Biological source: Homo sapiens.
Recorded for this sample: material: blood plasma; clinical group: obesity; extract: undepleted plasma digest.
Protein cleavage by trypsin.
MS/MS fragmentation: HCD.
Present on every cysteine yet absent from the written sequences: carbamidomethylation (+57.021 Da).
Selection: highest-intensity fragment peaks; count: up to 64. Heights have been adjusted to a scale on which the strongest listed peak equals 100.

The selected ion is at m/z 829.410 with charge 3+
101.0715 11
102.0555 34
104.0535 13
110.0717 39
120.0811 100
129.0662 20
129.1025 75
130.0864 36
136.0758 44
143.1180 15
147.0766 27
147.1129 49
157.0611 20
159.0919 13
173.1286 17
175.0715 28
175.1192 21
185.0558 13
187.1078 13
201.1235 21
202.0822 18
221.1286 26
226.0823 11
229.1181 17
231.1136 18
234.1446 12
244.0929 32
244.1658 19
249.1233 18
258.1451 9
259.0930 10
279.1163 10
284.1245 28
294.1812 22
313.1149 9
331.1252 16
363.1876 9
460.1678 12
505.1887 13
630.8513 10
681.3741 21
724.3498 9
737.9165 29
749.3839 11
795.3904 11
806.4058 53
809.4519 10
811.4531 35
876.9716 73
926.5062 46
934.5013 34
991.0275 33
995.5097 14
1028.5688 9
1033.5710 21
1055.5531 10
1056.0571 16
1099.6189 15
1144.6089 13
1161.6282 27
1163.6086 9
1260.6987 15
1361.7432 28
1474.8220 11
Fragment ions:
m/z 147.1129: y1
m/z 294.1812: y2
m/z 749.3839: y6
m/z 806.4058: y7
m/z 934.5013: y8
m/z 1033.5710: y9
m/z 1161.6282: y10
m/z 1260.6987: y11
m/z 630.8513: y11++
m/z 1361.7432: y12
m/z 681.3741: y12++
m/z 1474.8220: y13
m/z 737.9165: y13++
m/z 811.4531: y14++
m/z 876.9716: y15++
m/z 926.5062: y16++
m/z 991.0275: y17++
m/z 1055.5531: y18++
m/z 175.0715: b2
m/z 505.1887: b5
m/z 129.1025: y1-H2O
m/z 130.0864: y1-NH3
m/z 1144.6089: y10-NH3
m/z 157.0611: b2-H2O
m/z 244.0929: b3-H2O
m/z 147.0766: a2
m/z 173.1286: int. TV-CO
m/z 201.1235: int. TV
m/z 202.0822: int. SN
m/z 229.1181: int. EV
m/z 259.0930: int. EE
m/z 279.1163: int. MF
m/z 313.1149: int. SNE-H2O
m/z 331.1252: int. SNE
m/z 460.1678: int. SNEE
m/z 101.0715: imm(Q)
m/z 102.0555: imm(E)
m/z 104.0535: imm(M)
m/z 120.0811: imm(F)
m/z 1056.0571: y18++ M+1
Possible identities:
#1 SSSNEEVMFLTVQVKGPTQEFK selected as M+1 (leaning, 65%)
#2 SSSN(+0.98)EEVMFLTVQVKGPTQEFK (doubtful, 25%)
Either deamidation, or the instrument picked a heavier isotope.
Species: Homo sapiens